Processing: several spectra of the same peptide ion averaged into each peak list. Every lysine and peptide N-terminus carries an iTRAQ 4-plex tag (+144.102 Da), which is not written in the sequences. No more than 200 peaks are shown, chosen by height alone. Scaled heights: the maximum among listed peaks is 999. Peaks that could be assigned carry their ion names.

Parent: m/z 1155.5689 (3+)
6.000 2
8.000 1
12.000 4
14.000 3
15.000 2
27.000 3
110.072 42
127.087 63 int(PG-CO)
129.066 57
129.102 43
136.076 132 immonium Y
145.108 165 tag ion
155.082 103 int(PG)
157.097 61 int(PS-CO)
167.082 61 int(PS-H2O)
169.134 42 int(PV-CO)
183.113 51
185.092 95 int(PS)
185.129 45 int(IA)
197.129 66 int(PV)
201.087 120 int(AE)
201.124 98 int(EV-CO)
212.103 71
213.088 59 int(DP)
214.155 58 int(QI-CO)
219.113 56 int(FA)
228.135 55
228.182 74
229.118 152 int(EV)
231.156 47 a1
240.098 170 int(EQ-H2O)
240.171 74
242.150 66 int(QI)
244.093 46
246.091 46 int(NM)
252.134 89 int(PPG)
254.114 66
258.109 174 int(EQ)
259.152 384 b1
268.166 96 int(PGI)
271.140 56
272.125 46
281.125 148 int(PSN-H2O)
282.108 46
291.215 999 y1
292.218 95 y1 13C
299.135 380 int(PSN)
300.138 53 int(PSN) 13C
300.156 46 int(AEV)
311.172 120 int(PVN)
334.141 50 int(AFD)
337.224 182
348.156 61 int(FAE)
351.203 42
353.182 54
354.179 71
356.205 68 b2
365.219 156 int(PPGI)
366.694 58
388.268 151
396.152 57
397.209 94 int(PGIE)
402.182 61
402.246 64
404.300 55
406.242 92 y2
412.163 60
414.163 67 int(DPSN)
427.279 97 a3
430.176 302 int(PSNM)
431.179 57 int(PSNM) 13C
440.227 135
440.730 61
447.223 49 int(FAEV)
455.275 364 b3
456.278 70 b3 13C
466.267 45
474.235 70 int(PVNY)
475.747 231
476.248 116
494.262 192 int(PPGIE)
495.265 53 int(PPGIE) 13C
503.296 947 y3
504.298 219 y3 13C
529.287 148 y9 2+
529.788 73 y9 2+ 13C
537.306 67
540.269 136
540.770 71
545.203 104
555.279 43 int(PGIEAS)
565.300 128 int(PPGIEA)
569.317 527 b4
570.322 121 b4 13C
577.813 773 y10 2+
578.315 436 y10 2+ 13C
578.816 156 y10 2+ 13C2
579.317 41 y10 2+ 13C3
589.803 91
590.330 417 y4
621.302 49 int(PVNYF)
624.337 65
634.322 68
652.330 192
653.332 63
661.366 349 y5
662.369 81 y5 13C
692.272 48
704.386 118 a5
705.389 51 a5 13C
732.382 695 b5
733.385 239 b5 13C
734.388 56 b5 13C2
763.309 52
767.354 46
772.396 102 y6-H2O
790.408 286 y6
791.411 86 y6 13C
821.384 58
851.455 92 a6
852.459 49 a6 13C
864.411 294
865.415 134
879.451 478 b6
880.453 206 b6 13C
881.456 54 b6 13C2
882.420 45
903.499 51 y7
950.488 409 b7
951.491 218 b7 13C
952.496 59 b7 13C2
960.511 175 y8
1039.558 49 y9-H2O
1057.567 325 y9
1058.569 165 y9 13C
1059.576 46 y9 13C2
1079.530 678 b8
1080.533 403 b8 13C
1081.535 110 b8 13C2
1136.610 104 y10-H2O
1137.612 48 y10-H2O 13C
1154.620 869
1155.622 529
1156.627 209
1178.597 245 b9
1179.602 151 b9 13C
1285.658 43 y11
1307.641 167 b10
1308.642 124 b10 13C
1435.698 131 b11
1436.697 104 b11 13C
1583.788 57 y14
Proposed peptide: NPVNYFAEVEQIAFDPSNMPPGIEASPDK, 99%
Modified residues: only the fixed ones; Molecular formula: C150[13C]6H234N36[15N]2O49S; Calculated mass: 3463.6850 Da; Cleavages seen: 23 of 28; Order not shown by the fragments: I12-D15, P16-N18

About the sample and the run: The sample derives from Plasmodium falciparum. The peptide ions were fragmented by HCD.